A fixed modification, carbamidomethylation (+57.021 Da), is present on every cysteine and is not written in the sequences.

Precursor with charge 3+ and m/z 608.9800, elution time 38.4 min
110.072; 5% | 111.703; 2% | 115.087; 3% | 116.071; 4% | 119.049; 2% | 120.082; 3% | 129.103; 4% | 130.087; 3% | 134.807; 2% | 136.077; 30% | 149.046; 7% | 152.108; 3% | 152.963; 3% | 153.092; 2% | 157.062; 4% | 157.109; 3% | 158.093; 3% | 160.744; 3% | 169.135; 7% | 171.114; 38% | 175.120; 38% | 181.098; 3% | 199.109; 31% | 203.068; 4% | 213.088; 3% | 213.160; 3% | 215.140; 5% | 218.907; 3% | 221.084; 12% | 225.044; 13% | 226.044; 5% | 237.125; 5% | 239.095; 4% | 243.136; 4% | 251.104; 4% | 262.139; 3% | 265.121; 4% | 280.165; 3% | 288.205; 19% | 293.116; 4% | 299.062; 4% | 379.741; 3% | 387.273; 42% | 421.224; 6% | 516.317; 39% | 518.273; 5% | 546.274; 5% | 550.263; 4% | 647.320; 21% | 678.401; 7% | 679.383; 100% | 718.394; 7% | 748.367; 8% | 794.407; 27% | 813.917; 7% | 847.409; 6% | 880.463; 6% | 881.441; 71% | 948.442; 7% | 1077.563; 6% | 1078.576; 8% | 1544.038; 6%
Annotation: Imm-Y 136.077 | y1-H2O 157.109 | y1-NH3 158.093 | a2 171.114 | y1 175.120 | b2-H2O 181.098 | b2 199.109 | internal SD 203.068 | internal VL 213.160 | internal TY-CO 237.125 | internal TY 265.121 | y2 288.205 | internal YQ(deam) 293.116 | y3 387.273 | internal TYR 421.224 | y4 516.317 | internal PTYR 518.273 | internal YREP 546.274 | internal TYRE 550.263 | internal PTYRE 647.320 | y5 679.383 | b6 748.367 | y6 794.407 | y13^2+ 813.917 | y7 881.441 | y9 1077.563 | y9 iso1 1078.576
Interpretation: TPTYREPVSDYQ(deam)VLR (0.99)
Calculated mass: 1823.9054 Da; Precursor mass error: +7.0 ppm; Intensity explained: 77%; Backbone bonds with an ion: 9 of 14; Protein: Transcription initiation factor TFIID subunit 8 (TAF8, Q7Z7C8); Position in protein: 162-176; Measured neutral mass: 1823.918 Da

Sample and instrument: The sample is from Homo sapiens. Protein cleavage by trypsin. Note that fragmentation was by HCD.